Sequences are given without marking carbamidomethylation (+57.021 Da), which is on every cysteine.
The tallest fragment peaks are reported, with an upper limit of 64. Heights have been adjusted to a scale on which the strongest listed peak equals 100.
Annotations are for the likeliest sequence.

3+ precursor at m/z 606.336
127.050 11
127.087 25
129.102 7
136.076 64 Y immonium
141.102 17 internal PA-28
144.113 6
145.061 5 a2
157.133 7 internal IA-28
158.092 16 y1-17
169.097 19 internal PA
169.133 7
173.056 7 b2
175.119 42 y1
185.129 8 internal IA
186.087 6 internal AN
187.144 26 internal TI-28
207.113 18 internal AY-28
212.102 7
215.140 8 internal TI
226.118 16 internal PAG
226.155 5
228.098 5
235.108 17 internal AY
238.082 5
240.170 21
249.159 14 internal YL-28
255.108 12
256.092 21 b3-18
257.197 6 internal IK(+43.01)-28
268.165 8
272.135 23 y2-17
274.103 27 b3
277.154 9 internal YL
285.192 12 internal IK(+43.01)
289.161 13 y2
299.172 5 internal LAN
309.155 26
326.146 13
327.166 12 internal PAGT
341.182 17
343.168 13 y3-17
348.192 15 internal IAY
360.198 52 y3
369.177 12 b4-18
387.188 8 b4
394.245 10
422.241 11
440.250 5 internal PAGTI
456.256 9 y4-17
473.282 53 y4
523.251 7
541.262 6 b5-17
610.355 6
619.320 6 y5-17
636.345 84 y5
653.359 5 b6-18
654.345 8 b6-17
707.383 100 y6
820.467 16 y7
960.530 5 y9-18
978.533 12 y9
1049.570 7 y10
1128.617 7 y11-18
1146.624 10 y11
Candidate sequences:
#1 GDTIK(+43.01)LPAGTIAYLANR, probability 0.90
Backbone bonds with an ion: 13 of 16; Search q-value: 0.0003; Observed mass: 1815.986 Da; Order not fixed by the main ion series: G1-D2, K5-L6, G9-T10

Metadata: Cleavage enzyme: trypsin. Frag. method: HCD.